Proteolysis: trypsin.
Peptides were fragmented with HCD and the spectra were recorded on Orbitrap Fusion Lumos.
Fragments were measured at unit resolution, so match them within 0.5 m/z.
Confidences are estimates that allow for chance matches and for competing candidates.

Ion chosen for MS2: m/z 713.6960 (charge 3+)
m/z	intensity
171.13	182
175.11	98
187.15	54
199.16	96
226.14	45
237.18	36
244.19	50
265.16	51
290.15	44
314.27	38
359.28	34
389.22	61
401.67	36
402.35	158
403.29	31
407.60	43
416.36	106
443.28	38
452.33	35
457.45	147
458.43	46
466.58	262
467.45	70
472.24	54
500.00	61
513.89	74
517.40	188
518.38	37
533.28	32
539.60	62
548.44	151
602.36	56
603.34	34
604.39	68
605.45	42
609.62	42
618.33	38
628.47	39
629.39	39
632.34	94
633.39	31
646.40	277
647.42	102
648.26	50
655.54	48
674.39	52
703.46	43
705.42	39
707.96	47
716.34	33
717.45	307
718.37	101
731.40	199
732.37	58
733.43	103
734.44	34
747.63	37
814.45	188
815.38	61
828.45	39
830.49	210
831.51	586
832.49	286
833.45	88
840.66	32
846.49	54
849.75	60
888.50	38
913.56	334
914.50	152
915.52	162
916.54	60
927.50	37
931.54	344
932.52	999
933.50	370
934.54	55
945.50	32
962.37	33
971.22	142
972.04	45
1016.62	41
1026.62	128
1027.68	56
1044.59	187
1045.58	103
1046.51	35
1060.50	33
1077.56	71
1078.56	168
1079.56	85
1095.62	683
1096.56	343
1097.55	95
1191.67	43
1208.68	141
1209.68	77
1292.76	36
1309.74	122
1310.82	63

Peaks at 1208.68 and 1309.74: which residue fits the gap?
The difference is 101.06, which corresponds to threonine (T), residue mass 101.05.

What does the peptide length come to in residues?
18 residues.

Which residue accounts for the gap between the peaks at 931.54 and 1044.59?
Gap of 113.05 observed, consistent with residue mass 113.08 for leucine or isoleucine (L/I).

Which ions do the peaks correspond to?
y1 +R = 175.11, y3 +VK = 402.35, y4 +D = 517.40, y5 +E = 646.40, y6 +A = 717.45, y7 +N = 831.51, y8 +T = 932.52, y9 +Y = 1095.62, y9++ = 548.44, y10 +I = 1208.68, y11 +T = 1309.74, y15++ = 913.56, y16++ +D = 971.22, b2 +VV = 199.16, b3 +D = 314.27, b5 +KC[Carbamidomethyl] = 602.36, b6 +E = 731.40, b7 +V = 830.49, b8 +T = 931.54, b8++ = 466.58, b9 +I = 1044.59, b10++ +Y = 604.39, b13++ +TNA = 747.63, y5-H2O = 628.47, y5-NH3 = 629.39, y7-NH3 = 814.45, y8-NH3 = 915.52, y9-H2O = 1077.56, y9-NH3 = 1078.56, y10-NH3 = 1191.67, b9-H2O = 1026.62, a2 = 171.13, y3 isotope = 403.29, y4 isotope = 518.38, y5 isotope = 647.42, y6 isotope = 718.37, b6 isotope = 732.37, y7-NH3 isotope = 815.38, y7 isotope = 832.49, y8-NH3 isotope = 916.54, y8 isotope = 933.50, b9-H2O isotope = 1027.68, b9 isotope = 1045.58, y9-NH3 isotope = 1079.56, y9 isotope = 1096.56, y10 isotope = 1209.68, y11 isotope = 1310.82

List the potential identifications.
VVDKC[Carbamidomethyl]EVTIYTNAEDVKR [0.99]

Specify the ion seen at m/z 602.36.
That's b5 at m/z 602.36, in other words the first 5 residues (VVDKC), charge 1+.

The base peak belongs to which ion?
The ion at m/z 932.52 is y8, corresponding to the last 8 residues (TNAEDVKR), charge 1+.